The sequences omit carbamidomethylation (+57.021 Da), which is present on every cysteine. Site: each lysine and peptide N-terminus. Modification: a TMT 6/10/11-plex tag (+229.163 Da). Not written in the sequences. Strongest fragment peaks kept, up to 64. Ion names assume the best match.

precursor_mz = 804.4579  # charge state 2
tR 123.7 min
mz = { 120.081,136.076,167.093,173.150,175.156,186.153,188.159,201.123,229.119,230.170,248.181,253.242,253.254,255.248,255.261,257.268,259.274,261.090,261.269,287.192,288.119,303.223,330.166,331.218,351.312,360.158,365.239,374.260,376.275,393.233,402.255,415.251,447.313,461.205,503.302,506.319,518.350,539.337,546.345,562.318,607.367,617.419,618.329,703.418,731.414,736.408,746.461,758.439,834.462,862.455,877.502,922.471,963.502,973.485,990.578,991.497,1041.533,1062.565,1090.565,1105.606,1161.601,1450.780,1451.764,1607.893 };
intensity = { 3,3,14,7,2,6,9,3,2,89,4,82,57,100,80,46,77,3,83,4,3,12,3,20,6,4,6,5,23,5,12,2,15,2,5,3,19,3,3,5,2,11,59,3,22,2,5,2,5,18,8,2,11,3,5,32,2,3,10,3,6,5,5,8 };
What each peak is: y1 +K at 376.275 | y2 +A at 447.313 | y3 +A at 518.350 | y4 +V at 617.419 | y5 +E at 746.461 | y6 +M at 877.502 | y7 +L at 990.578 | y8 +D at 1105.606 | b1 +T at 331.218 | b2 +A at 402.255 | b3 +T at 503.302 | b4 +D at 618.329 | b5 +L at 731.414 | b6 +M at 862.455 | b7 +E at 991.497 | b8 +V at 1090.565 | b9 +A at 1161.601 | b7-H2O at 973.485 | a1 at 303.223 | a2 at 374.260 | a5 at 703.418 | a6 at 834.462 | a7 at 963.502 | a8 at 1062.565 | ATD internal at 288.119 | TDL internal at 330.166 | DLM internal at 360.158 | TDLM internal at 461.205 | intact tag at 230.170
Matches:
1) TATDLMEVAAK - near certain, 99%
PTMs: only the fixed ones | Share of listed intensity explained: 39% | Bonds covered: 10 of 10 | Precursor neutral mass: 1606.901 Da | Order taken from the database: none

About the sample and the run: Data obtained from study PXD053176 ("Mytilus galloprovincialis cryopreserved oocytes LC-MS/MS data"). The sample originates from Mytilus galloprovincialis. Proteins were digested with trypsin. Acquisition instrument: LTQ Orbitrap Elite.